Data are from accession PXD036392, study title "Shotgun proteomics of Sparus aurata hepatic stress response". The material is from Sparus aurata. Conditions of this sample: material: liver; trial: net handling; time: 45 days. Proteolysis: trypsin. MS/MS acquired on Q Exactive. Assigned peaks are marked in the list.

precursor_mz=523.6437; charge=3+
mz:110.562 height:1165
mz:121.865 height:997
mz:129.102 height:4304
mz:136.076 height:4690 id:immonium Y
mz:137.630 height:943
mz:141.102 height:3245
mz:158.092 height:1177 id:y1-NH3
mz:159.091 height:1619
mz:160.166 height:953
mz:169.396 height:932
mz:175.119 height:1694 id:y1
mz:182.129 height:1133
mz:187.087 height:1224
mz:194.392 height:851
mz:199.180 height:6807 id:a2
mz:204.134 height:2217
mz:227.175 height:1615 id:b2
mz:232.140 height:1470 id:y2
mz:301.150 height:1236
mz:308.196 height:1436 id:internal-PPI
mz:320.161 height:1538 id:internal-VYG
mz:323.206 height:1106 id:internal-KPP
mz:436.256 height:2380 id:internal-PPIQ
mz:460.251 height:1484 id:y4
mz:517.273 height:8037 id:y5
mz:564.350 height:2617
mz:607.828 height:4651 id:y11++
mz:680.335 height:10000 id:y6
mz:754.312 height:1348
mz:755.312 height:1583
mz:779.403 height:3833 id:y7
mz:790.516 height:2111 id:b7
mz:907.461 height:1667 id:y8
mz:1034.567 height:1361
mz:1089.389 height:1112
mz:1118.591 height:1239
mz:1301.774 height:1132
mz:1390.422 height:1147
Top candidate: LIKPPIQVYGVEGR (confidence 99%)
Calculated monoisotopic mass: 1567.9086 Da
Explained intensity: 63%
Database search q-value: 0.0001
From protein: ATP synthase peripheral stalk subunit OSCP, mitochondrial (ATP5O, A0A0F6MX75)
Protein positions: 24-37
Taxon: Sparus aurata
Precursor neutral mass: 1567.909 Da
Stretches of unproven order: P4-I6, V11-E12